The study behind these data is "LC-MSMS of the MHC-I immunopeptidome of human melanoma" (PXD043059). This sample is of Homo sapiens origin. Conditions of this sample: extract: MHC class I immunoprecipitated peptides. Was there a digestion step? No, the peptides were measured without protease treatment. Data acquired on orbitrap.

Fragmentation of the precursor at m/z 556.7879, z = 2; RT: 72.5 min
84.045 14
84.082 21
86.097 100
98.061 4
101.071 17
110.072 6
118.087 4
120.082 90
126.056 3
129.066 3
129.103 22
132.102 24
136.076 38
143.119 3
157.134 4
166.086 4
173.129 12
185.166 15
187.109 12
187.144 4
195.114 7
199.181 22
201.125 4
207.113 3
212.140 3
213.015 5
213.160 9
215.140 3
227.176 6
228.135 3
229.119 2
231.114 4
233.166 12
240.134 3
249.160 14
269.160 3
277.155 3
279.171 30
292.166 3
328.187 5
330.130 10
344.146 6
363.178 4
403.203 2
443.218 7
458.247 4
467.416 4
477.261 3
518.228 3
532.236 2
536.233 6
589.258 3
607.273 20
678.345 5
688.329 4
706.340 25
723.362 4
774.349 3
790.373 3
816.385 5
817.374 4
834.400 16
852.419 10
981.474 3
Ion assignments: 132.10: y1 +I | 279.17: y2 +F | 292.17: b2 +KY | 536.23: b4 +ED | 607.27: b5 +A | 706.34: b6 +V | 834.40: b7 +Q | 981.47: b8 +F | 518.23: b4-H2O | 589.26: b5-H2O | 688.33: b6-H2O | 816.39: b7-H2O | 817.37: b7-NH3 | 678.35: a6 | 228.14: internal VQ | 84.05: imm(E-H2O) | 84.08: imm(K-NH3) | 86.10: imm(L/I) | 101.07: imm(Q) | 120.08: imm(F) | 136.08: imm(Y)
Peptide: KYEDAVQFI
Estimated confidence: 0.99
Mass error: +5.6 ppm; Order not shown by the fragments: K1-Y2, E3-D4